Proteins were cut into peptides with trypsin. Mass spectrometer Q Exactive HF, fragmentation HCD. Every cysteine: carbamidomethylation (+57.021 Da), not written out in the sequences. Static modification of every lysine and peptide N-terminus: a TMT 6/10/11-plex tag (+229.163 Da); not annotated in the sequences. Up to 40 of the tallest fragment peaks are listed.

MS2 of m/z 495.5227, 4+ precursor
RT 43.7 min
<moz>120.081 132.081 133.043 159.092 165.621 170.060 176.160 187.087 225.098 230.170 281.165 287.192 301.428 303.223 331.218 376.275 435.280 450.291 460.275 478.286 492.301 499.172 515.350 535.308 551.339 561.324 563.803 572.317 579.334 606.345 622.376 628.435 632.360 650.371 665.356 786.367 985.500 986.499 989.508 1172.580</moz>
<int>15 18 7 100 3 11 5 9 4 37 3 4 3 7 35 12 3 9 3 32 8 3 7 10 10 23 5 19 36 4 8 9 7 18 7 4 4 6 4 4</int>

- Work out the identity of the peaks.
  376.28 is y1, 435.28 is y5²⁺, 492.30 is y6²⁺, 572.32 is y7²⁺, 665.36 is y8²⁺, 331.22 is b1, 478.29 is b2, 579.33 is b3, 650.37 is b4, 515.35 is y2-NH3, 628.44 is y3-NH3, 563.80 is y7-NH3²⁺, 460.28 is b2-H2O, 561.32 is b3-H2O, 632.36 is b4-H2O, 303.22 is a1, 450.29 is a2, 551.34 is a3, 622.38 is a4, 225.10 is int. SH, 499.17 is int. CNSH, 120.08 is immonium F, 133.04 is immonium C(cam), 159.09 is immonium W, 230.17 is whole tag

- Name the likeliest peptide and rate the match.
  TFTAWCNSHLRK (confidence 99%)

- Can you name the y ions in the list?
  y1, y5, y6, y7 and y8.

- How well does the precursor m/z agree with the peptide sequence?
  Expected m/z 495.5226; deviation +0.2 ppm.

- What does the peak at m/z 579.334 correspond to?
  mz=579.334; ion=b3; description=the first 3 residues (TFT), charge 1+

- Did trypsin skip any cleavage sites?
  1, namely after R11.